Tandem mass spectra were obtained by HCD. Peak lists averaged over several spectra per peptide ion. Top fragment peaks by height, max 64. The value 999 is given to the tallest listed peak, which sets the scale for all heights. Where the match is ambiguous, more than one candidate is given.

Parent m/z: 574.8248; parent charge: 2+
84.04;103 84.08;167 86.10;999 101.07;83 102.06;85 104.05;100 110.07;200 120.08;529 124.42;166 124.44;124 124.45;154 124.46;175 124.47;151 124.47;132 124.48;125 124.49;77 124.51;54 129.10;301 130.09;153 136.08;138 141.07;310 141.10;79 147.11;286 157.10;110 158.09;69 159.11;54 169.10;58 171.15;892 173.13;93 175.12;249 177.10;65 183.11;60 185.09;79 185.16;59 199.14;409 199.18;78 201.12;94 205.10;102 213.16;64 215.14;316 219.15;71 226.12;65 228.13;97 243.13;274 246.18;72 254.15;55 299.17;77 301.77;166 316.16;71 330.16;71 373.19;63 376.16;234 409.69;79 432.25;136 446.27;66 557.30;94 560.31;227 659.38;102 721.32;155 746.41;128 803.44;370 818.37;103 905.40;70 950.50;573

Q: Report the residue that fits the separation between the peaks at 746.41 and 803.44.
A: Gap of 57.03 observed, consistent with residue mass 57.02 for glycine (G).

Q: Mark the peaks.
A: {"175.12": "y1", "432.25": "y4", "560.31": "y5", "659.38": "y6", "746.41": "y7", "803.44": "y8", "950.50": "y9", "199.14": "b2", "158.09": "y1-17", "171.15": "a2", "84.04": "imm(Q-17)", "101.07": "imm(Q)", "120.08": "imm(F)"}

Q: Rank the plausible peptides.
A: {"VVFGSVQSVAR": 0.99}

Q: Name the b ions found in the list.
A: b2.

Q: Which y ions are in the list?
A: y1, y4, y5, y6, y7, y8 and y9.

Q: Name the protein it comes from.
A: Putative DNA repair helicase RadD (radD, P33919), residues 92 to 102.